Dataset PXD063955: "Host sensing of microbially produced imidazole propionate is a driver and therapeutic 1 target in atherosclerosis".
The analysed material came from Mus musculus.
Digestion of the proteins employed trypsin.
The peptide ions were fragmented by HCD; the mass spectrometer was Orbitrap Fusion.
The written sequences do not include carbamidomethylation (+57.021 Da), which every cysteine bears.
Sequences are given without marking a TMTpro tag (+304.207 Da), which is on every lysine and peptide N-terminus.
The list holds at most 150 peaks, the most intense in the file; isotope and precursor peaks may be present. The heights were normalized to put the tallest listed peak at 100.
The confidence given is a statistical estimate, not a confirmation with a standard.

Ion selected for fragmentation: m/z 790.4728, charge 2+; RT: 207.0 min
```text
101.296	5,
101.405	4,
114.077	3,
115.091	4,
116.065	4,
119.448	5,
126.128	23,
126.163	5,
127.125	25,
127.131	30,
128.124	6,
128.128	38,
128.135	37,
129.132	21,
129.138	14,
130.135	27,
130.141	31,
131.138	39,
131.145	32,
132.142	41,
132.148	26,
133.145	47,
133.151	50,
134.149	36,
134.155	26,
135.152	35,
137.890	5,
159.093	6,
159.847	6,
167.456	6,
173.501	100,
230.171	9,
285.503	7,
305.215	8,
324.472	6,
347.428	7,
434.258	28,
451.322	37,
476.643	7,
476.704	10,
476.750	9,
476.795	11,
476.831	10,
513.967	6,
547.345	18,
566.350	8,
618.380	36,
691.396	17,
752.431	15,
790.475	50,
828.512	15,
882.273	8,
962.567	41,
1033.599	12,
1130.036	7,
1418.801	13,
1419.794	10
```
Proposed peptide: Q[+0.9840]LAPIWDK
Probability correct: 0.99
Not ruled out: none close
Elemental formula: C62[13C]14H120N12[15N]4O19
Monoisotopic mass: 1578.9267 Da
Share of listed intensity explained: 75%
Bonds covered: 6 of 7
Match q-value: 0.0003
From protein: Protein disulfide-isomerase (P4hb, P09103)
Residues: 404-411
Order not fixed by the main ion series: P4-I5
Assigned peaks: prec 2+ at 790.48; reporter ion at 133.15; reporter ion at 133.15; reporter ion at 132.14; y5 at 962.57; reporter ion at 131.14; reporter ion at 128.13; y1 at 451.32; reporter ion at 128.14; reporter ion at 134.15; b3 at 618.38; reporter ion at 135.15; reporter ion at 131.15; reporter ion at 130.14; reporter ion at 127.13; b1 at 434.26; reporter ion at 130.14; reporter ion at 132.15; reporter ion at 134.16; reporter ion at 127.13; reporter ion at 126.13; reporter ion at 129.13; b2 at 547.35; b5 at 828.51; y3 at 752.43; reporter ion at 129.14; y6 at 1033.60; y2 at 566.35; intact tag at 305.22; imm(W) at 159.09; reporter ion at 128.12